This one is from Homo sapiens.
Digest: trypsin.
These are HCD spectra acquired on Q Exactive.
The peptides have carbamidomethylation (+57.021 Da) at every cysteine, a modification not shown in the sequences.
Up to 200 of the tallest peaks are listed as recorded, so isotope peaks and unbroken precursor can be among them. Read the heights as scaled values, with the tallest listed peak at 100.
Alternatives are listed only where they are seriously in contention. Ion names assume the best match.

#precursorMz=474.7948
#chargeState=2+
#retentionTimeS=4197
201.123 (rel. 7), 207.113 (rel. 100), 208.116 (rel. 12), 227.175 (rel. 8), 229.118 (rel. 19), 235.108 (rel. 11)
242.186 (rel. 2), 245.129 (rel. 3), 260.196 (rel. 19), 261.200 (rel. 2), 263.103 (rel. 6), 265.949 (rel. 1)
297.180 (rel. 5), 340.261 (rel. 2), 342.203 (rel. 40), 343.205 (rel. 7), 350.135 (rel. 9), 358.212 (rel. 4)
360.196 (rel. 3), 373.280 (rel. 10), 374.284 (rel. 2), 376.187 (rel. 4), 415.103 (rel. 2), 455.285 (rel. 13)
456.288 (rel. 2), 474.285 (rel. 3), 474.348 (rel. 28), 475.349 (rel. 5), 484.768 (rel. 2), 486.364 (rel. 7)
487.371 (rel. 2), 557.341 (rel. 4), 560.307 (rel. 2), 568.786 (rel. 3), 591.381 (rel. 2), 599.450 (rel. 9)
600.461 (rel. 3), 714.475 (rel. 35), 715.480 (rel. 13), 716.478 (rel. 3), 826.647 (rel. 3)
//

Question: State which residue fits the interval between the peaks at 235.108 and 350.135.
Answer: Subtraction gives 115.027, which matches the residue mass of aspartate (D) (115.027).

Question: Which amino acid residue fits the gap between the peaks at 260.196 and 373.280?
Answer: Subtraction gives 113.084, which matches the residue mass of leucine or isoleucine (L/I) (113.084).

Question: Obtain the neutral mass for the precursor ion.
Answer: (m/z − 1.00728) × 2 = 947.575 Da.

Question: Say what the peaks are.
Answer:
260.196  y2 +LK
373.280  y3 +I
486.364  y4 +L
599.450  y5 +L
714.475  y6 +D
235.108  b2 +SF
350.135  b3 +D
242.186  y2-18
207.113  a2
201.123  internal DL-28
227.175  internal LL
229.118  internal DL
263.103  internal FD
340.261  internal LLI
342.203  internal DLL
376.187  internal FDL
455.285  internal DLLI
208.116  a2 isotope
261.200  y2 isotope
343.205  internal DLL isotope
374.284  y3 isotope
456.288  internal DLLI isotope
487.371  y4 isotope
715.480  y6 isotope
716.478  y6 2nd isotope

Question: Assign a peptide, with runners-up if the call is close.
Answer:
* SFDLLILK (high, 99%)

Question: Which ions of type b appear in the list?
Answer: b2 and b3.

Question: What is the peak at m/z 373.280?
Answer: At m/z 373.280 the ion is y3, which denotes the last 3 residues (ILK), charge 1+.

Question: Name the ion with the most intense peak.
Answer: What appears at m/z 207.113 is a2, namely the first 2 residues (SF), charge 1+, minus CO.